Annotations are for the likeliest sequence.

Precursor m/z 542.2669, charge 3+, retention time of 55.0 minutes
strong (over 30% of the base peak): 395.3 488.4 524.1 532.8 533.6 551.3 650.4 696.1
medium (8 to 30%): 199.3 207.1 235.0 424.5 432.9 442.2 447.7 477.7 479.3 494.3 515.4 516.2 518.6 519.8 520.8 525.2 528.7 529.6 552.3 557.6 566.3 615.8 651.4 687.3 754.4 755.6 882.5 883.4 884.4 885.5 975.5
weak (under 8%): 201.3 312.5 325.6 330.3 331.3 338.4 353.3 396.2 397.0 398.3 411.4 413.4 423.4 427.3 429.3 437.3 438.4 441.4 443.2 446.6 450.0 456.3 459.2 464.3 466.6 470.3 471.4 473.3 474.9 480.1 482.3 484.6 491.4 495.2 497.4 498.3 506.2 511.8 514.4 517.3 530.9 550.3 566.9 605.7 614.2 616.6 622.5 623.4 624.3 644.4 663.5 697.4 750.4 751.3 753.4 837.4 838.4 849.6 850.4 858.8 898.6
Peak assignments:
395.3  y3 +GYR
494.3  y4 +V
551.3  y5 +G
650.4  y6 +V
550.3  y10 2+
696.1  y12 2+ +YQ
235.0  b2 +SF
398.3  b3 +Y
750.4  b6 +QHS
424.5  b7 2+ +P
975.5  b8 +Q
488.4  b8 2+
566.3  b10 2+ +VG
615.8  b11 2+ +V
479.3  b8-H2O 2+
207.1  a2
396.2  y3 isotope
495.2  y4 isotope
552.3  y5 isotope
651.4  y6 isotope
Hits:
* SFYQHSPQVGVGYR: 99%
Calculated monoisotopic mass: 1623.7794 Da; Share of listed intensity explained: 41%; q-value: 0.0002; Protein match: Lipoprotein (MXAN_4400, Q1D450); Neutral mass: 1623.779 Da; Order taken from the database: S1-F2, H5-S6, G12-R14

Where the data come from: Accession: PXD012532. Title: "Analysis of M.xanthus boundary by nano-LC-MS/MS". Taxon: Myxococcus xanthus DK 1622. Sample conditions: strain: DK1622; material: colony cells from interaction zone; medium: CTT agar (1.5%); pairing: wild type with wild type (non-boundary); genotype: wild type. Protease for the digest: trypsin. Acquisition details: instrument LTQ Orbitrap Velos, fragmentation CID. The fragment scans are low resolution (about ±0.5 m/z).